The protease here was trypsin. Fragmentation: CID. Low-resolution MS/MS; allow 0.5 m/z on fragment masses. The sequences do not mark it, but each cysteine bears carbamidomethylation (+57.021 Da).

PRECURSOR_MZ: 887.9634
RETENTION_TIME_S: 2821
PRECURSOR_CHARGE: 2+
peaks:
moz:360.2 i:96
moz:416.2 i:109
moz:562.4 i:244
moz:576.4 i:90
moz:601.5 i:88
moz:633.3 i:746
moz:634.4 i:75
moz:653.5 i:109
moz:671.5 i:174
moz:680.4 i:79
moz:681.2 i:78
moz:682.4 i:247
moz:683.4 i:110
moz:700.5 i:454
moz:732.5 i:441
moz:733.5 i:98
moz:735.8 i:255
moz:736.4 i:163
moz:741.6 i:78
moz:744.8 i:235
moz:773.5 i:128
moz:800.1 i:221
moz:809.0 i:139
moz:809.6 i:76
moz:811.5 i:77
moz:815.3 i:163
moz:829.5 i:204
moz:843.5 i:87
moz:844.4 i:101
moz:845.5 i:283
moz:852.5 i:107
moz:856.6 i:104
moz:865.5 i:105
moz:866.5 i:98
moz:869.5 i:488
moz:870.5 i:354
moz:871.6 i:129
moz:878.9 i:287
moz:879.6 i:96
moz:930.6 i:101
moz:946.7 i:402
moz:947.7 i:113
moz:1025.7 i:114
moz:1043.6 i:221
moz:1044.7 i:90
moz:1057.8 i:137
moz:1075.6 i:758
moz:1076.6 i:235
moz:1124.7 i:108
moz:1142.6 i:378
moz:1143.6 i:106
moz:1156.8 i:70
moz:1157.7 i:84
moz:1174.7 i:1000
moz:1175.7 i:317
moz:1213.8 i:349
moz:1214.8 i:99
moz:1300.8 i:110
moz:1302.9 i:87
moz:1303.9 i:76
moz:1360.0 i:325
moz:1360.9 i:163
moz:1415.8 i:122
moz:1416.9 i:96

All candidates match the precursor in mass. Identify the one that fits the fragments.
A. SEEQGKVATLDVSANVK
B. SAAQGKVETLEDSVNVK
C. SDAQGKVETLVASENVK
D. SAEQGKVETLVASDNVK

Which one? D, SAEQGKVETLVASDNVK. Matched b and y ions: 10 for A, 8 for B, 5 for C and 25 for D.

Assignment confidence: 99%
Peak assignments: 360.2 y3; 562.4 y5; 633.3 y6; 732.5 y7; 845.5 y8; 946.7 y9; 1075.6 y10; 1174.7 y11; 1302.9 y12; 1360.0 y13; 680.4 y13++; 744.8 y14++; 809.0 y15++; 844.4 y16++; 416.2 b4; 601.5 b6; 700.5 b7; 829.5 b8; 930.6 b9; 1043.6 b10; 1142.6 b11; 1213.8 b12; 1300.8 b13; 1415.8 b14; 1156.8 y11-H2O; 1157.7 y11-NH3; 682.4 b7-H2O; 811.5 b8-H2O; 1025.7 b10-H2O; 1124.7 b11-H2O; 878.9 precursor-H2O++; 634.4 y6 13C; 733.5 y7 13C; 947.7 y9 13C; 1044.7 b10 13C; 1076.6 y10 13C; 1143.6 b11 13C; 1175.7 y11 13C; 1214.8 b12 13C; 1303.9 y12 13C; 1360.9 y13 13C; 1416.9 b14 13C